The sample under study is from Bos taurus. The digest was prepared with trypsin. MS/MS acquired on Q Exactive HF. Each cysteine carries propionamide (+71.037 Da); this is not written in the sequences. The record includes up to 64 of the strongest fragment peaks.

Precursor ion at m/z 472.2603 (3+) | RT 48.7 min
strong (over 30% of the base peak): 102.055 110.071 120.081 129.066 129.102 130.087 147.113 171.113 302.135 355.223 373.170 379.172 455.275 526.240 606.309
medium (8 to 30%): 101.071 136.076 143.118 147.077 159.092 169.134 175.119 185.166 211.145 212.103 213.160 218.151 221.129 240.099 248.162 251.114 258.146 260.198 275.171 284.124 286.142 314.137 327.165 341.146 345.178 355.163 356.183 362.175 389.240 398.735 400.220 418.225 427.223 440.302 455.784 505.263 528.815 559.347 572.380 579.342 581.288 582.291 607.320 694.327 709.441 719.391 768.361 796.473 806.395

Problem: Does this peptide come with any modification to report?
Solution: Negative.

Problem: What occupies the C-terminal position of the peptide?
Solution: Lysine, K.

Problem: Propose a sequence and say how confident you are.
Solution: EQTFLSHGALLAK (very high)

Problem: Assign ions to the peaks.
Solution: 101.071 [imm(Q)], 102.055 [a1], 110.071 [imm(H)], 120.081 [imm(F)], 129.102 [y1-H2O], 130.087 [y1-NH3], 147.113 [y1], 218.151 [y2], 240.099 [b2-H2O], 341.146 [b3-H2O], 355.223 [y7++], 398.735 [y8++], 455.275 [y9++], 528.815 [y10++], 572.380 [y6], 579.342 [y11++], 709.441 [y7], 796.473 [y8]

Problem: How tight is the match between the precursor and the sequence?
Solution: Taking 472.2611 as the calculated m/z, the error equals -1.8 ppm.

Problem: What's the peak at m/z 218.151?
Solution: m/z 218.151 is y2: the last 2 residues (AK), charge 1+.

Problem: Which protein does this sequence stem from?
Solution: Decaprenyl diphosphate synthase subunit 2 (PDSS2, A0AAA9TEG6), residues 255 to 267.